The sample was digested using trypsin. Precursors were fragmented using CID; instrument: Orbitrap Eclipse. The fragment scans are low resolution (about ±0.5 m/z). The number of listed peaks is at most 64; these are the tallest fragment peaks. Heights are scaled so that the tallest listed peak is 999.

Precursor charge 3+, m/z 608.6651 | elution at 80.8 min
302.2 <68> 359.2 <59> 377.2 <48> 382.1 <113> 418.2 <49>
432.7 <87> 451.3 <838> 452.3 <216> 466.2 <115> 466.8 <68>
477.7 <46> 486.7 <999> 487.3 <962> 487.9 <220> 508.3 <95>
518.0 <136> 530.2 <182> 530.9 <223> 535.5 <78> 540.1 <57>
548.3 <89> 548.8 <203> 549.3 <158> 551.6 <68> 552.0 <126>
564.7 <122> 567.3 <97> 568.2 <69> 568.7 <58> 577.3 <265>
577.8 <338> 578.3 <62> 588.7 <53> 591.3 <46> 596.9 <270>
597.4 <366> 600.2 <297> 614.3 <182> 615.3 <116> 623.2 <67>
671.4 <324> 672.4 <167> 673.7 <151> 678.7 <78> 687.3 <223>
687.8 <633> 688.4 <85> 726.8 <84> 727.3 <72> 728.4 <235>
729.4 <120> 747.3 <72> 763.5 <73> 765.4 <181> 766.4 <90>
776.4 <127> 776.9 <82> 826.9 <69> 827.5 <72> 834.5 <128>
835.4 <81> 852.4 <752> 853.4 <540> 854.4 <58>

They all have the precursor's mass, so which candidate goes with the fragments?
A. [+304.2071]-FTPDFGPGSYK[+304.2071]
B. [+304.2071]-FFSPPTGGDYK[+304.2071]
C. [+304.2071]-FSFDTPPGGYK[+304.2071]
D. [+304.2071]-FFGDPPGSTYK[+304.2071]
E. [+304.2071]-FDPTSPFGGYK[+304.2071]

E, which is [+304.2071]-FDPTSPFGGYK[+304.2071]. The matched b and y ions number 6 for A, 5 for B, 6 for C, 4 for D and 10 for E.

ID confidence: 0.99
Peak identities:
y1: 451.3
y2: 614.3
y3: 671.4
y4: 728.4
y6++: 486.7
y7++: 530.2
b2: 567.3
b4: 765.4
b5: 852.4
b7++: 548.8
b8++: 577.8
b10++: 687.8
b4-H2O: 747.3
b9-H2O++: 596.9
y3 iso1: 672.4
y4 iso1: 729.4
b4 iso1: 766.4